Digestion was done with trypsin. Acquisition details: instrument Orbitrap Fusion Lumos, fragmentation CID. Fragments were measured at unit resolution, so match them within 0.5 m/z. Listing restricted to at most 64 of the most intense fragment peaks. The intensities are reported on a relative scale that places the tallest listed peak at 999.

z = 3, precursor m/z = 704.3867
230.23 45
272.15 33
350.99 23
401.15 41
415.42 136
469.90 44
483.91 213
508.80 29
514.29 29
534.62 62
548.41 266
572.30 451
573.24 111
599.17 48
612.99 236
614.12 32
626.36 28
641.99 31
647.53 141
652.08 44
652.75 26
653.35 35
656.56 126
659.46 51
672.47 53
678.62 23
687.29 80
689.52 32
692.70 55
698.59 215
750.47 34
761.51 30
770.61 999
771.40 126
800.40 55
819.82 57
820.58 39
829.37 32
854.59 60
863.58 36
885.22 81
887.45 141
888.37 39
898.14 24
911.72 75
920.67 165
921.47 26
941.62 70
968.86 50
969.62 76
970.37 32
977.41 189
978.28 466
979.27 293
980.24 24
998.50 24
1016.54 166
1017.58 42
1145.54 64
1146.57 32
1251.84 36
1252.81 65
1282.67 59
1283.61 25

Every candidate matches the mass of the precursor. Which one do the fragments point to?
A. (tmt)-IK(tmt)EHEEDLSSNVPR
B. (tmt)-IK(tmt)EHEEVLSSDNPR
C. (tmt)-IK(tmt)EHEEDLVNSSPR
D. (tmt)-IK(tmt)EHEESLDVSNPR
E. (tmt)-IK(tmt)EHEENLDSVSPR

D, (tmt)-IK(tmt)EHEESLDVSNPR. In terms of matched b and y ions, the counts are 20 for A, 18 for B, 18 for C, 24 for D and 17 for E.

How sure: 0.99
Fragment annotation:
y(2)+ +PR: 272.15
y(5)+ +VSN: 572.30
y(6)+ +D: 687.29
y(7)+ +L: 800.40
y(8)+ +S: 887.45
y(9)+ +E: 1016.54
y(9)++: 508.80
y(10)+ +E: 1145.54
y(11)+ +H: 1282.67
y(11)++: 641.99
y(13)++ +K(tmt)E: 885.22
b(3)++ +(tmt)-IK(tmt)E: 415.42
b(4)++ +H: 483.91
b(5)++ +E: 548.41
b(6)++ +E: 612.99
b(7)++ +S: 656.56
b(9)++ +LD: 770.61
b(11)++ +VS: 863.58
b(12)++ +N: 920.67
y(9)-H2O+: 998.50
b(7)-H2O++: 647.53
a(2)+: 672.47
prec-H2O+++: 698.59
y(8)+ M+1: 888.37
y(9)+ M+1: 1017.58
y(10)+ M+1: 1146.57
y(11)+ M+1: 1283.61